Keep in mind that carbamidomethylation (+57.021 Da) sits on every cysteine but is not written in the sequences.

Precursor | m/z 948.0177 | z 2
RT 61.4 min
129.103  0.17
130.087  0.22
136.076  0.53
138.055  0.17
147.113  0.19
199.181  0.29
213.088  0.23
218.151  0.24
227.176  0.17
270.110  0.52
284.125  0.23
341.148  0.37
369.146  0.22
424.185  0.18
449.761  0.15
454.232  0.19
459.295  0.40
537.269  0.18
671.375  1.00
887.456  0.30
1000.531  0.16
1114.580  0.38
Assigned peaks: 129.10 [y1-H2O], 130.09 [y1-NH3], 147.11 [y1], 199.18 [a2], 213.09 [int. PD], 218.15 [y2], 227.18 [b2], 270.11 [int. GPD], 284.13 [int. PDA], 341.15 [int. GPDA], 454.23 [int. PDGAL], 459.30 [y5], 671.38 [y7], 887.46 [y9], 1000.53 [y10], 1114.58 [y11]
Call: LLGPDATINLTDPDGALAK
Assignment confidence: 90%
Other possibilities: none
Modifications: none | Formula: C83H139N21O29 | Calculated monoisotopic mass: 1894.0048 Da | Share of listed intensity explained: 78% | Bonds covered: 8 of 18 | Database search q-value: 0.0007 | Precursor neutral mass: 1894.021 Da

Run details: Species sampled: Equus caballus. The enzyme used for digestion was trypsin. Recorded on Q Exactive.